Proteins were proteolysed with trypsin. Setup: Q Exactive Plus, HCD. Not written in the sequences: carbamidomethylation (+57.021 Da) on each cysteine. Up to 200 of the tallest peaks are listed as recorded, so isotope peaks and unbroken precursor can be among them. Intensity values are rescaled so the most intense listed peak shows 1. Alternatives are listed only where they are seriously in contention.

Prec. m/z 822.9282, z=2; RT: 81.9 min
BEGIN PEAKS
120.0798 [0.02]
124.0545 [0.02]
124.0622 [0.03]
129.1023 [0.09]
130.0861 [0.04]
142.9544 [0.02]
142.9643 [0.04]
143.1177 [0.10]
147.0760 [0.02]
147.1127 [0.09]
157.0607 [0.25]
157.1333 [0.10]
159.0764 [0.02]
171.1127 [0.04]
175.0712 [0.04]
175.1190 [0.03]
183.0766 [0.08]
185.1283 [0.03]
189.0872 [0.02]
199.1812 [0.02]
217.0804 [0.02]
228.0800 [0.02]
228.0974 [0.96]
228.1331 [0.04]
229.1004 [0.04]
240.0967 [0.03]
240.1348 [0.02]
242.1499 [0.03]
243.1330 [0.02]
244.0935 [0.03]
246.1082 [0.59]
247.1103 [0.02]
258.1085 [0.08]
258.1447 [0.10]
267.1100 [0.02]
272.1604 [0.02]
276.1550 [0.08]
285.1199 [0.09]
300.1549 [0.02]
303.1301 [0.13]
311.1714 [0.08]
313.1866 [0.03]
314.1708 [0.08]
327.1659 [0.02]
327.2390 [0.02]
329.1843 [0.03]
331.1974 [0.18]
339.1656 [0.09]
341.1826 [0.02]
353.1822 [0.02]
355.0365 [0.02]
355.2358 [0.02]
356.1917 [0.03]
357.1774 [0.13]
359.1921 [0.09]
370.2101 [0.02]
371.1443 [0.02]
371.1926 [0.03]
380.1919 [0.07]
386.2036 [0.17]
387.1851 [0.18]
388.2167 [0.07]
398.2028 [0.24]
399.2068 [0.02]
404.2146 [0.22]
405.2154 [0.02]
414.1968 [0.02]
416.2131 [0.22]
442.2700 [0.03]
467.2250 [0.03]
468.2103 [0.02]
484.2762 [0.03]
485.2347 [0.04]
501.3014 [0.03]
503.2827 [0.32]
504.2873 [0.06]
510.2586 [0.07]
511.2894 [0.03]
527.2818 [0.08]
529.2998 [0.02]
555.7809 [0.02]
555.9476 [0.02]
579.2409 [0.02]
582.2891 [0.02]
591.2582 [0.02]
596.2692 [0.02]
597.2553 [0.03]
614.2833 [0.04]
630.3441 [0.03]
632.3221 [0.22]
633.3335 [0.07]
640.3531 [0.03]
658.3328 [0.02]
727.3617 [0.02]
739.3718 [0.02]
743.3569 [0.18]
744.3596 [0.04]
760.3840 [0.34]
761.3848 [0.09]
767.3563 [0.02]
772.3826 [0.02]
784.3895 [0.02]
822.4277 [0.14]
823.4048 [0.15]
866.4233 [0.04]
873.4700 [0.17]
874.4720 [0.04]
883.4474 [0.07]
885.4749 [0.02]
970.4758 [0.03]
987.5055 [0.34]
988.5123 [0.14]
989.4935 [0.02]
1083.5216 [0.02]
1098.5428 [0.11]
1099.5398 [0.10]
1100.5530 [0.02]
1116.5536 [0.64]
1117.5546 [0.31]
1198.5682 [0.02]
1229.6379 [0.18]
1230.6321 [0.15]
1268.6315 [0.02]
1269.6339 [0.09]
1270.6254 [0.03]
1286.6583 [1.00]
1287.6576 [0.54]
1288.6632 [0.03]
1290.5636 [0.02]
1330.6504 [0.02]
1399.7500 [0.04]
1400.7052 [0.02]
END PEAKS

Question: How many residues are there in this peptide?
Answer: Residue count: 15.

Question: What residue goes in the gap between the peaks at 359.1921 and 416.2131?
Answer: Delta = 57.0210; match: glycine (G) (residue mass 57.0215).

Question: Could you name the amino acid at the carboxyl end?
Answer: Lysine, written K.

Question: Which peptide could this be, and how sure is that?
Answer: SSAIGIENIQEVQEK (prob. 0.99)

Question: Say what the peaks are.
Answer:
147.1127,y1 +K
276.1550,y2 +E
404.2146,y3 +Q
503.2827,y4 +V
632.3221,y5 +E
760.3840,y6 +Q
873.4700,y7 +I
987.5055,y8 +N
1116.5536,y9 +E
1229.6379,y10 +I
1286.6583,y11 +G
1399.7500,y12 +I
175.0712,b2 +SS
246.1082,b3 +A
359.1921,b4 +I
416.2131,b5 +G
529.2998,b6 +I
772.3826,b8 +EN
885.4749,b9 +I
129.1023,y1-H2O
130.0861,y1-NH3
258.1447,y2-H2O
386.2036,y3-H2O
387.1851,y3-NH3
743.3569,y6-NH3
970.4758,y8-NH3
1098.5428,y9-H2O
1269.6339,y11-NH3
157.0607,b2-H2O
228.0974,b3-H2O
341.1826,b4-H2O
398.2028,b5-H2O
511.2894,b6-H2O
147.0760,a2
331.1974,a4
388.2167,a5
501.3014,a6
143.1177,int(IG-CO)
157.1333,int(AI-CO)
159.0764,int(SA)
171.1127,int(IG)
185.1283,int(AI)
228.1331,int(NI)
240.0967,int(QE-H2O)
242.1499,int(IQ)
243.1330,int(IE)
244.0935,int(EN)
258.1085,int(QE)
272.1604,int(SAI)
300.1549,int(GIE)
329.1843,int(SAIG)
339.1656,int(IEN-H2O)
353.1822,int(IQE-H2O)
355.2358,int(AIGI)
356.1917,int(NIQ)
357.1774,int(IEN)
371.1926,int(IQE)
414.1968,int(GIEN)
485.2347,int(ENIQ)
229.1004,b3-H2O iso1
247.1103,b3 iso1
399.2068,b5-H2O iso1
405.2154,y3 iso1
504.2873,y4 iso1
744.3596,y6-NH3 iso1
761.3848,y6 iso1
874.4720,y7 iso1
988.5123,y8 iso1
1099.5398,y9-H2O iso1
1117.5546,y9 iso1
1230.6321,y10 iso1
1287.6576,y11 iso1
1288.6632,y11 iso2

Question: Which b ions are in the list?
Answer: b2, b3, b4, b5, b6, b8 and b9.

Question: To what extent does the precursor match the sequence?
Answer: Calculation gives m/z 822.9256, hence an error of +3.2 ppm.

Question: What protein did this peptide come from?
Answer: Rap1 GTPase-activating protein 1 (Rap1gap, A2ALS5), residues 498 to 512.